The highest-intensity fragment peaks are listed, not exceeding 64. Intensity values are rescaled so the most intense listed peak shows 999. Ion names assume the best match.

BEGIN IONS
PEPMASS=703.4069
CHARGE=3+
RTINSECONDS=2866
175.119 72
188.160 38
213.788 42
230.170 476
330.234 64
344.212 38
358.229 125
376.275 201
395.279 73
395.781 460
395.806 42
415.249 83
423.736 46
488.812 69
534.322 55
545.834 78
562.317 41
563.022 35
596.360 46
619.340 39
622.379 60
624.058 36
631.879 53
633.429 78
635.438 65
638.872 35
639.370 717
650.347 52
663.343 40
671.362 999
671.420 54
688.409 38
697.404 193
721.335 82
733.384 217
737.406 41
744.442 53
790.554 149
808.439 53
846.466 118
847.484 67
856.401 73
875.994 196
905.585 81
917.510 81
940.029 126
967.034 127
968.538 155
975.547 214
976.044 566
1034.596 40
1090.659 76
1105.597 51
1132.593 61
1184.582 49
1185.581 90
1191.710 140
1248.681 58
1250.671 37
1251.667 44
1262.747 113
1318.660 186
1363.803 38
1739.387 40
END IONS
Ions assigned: 230.17 = whole tag, 330.23 = a1, 358.23 = b1, 376.28 = y1, 395.78 = y3^2+, 415.25 = b2, 488.81 = y5^2+, 534.32 = a3, 545.83 = y6^2+, 562.32 = b3, 596.36 = y7^2+, 619.34 = b4, 631.88 = y8^2+, 697.40 = precursor-H2O^3+, 733.38 = b5, 790.55 = y3, 846.47 = b6, 847.48 = y12^2+, 875.99 = y13^2+, 905.59 = y4, 917.51 = b7, 1090.66 = y6, 1132.59 = b9, 1191.71 = y7, 1262.75 = y8, 1318.66 = b11
Proposed sequence: [TMT6plex]-QGFGNIATNADGK[TMT6plex]K[TMT6plex]
Match probability: 0.99
Close rivals: -
Mods: a TMT 6/10/11-plex tag on the N-terminus, a TMT 6/10/11-plex tag on K13 and a TMT 6/10/11-plex tag on K14 | Mass error: -0.3 ppm | Explained intensity: 44% | Bonds covered: 12 of 13 | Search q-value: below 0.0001 | Protein: Fibrinogen beta chain (FGB, A0ABI7Z0Z5) | Location: 341-354

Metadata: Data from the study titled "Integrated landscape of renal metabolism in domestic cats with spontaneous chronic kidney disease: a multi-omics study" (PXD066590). Organism of origin: Felis catus. enzyme=trypsin. The instrument used was Orbitrap Fusion Lumos.